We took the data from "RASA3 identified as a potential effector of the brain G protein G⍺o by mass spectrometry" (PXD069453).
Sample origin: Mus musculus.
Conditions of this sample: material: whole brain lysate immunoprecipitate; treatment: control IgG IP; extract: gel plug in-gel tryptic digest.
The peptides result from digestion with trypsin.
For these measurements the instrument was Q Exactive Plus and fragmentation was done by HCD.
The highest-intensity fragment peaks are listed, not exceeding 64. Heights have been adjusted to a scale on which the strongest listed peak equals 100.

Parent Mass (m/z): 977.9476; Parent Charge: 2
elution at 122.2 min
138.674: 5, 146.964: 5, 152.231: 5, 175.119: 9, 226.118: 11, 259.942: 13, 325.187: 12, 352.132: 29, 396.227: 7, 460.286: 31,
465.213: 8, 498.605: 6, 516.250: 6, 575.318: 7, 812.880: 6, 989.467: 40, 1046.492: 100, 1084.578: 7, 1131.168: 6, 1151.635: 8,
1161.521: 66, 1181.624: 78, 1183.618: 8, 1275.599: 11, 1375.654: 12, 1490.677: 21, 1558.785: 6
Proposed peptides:
  FGM(+15.99)LDTIDGPGMEDTALR | very strong
Modifications: oxidation on M3
Molecular formula: C82H131N21O30S2
Calculated mass: 1953.8812 Da
Precursor mass error: -0.3 ppm
Intensity explained: 62%
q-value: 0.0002
Order taken from the database: F1-M3, T6-I7, P10-E13, T15-L17
Labelled peaks:
1046.492  y10
1161.521  y11
989.467  y9
460.286  y4
352.132  b3
1490.677  y14
1375.654  y13
175.119  y1
465.213  b4
575.318  y5